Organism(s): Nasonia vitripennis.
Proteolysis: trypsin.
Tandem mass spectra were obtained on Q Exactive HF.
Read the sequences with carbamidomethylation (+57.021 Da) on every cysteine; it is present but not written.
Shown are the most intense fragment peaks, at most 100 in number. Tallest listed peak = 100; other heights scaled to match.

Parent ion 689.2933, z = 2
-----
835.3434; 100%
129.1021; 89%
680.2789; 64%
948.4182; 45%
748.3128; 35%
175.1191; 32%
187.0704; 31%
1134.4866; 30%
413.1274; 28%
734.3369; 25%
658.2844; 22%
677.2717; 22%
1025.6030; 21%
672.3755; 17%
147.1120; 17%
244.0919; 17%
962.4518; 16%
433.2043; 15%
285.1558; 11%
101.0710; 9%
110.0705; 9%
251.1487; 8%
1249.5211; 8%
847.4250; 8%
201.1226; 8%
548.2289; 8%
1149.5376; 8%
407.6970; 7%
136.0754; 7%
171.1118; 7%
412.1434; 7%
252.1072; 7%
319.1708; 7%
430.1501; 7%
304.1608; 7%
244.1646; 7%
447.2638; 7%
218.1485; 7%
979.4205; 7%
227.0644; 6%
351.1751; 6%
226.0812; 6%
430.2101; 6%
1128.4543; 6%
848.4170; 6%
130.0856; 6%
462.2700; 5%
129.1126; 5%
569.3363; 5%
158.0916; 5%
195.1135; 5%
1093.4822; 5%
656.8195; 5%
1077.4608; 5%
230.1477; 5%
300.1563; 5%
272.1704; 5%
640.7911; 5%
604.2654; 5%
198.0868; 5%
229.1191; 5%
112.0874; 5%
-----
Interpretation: QDGELSAEDEER
Reliability: 99%
PTMs: none
Calculated mass: 1376.5692 Da
Precursor mass error: +2.1 ppm
Matched intensity: 56%
Precursor neutral mass: 1376.572 Da
Stretches of unproven order: none
Fragment ions: {"835.3434": "y7", "680.2789": "parent-H2O++", "948.4182": "y8", "748.3128": "y6", "175.1191": "y1", "187.0704": "int GE", "1134.4866": "y10", "413.1274": "b4-NH3", "677.2717": "y5", "244.0919": "b2", "433.2043": "y3", "101.0710": "a1", "1249.5211": "y11", "201.1226": "int LS", "548.2289": "y4", "412.1434": "b4-H2O", "430.1501": "b4", "304.1608": "y2", "227.0644": "b2-NH3", "226.0812": "b2-H2O", "129.1126": "imm R", "158.0916": "y1-NH3", "1077.4608": "y9", "300.1563": "int GEL", "112.0874": "imm R-NH3"}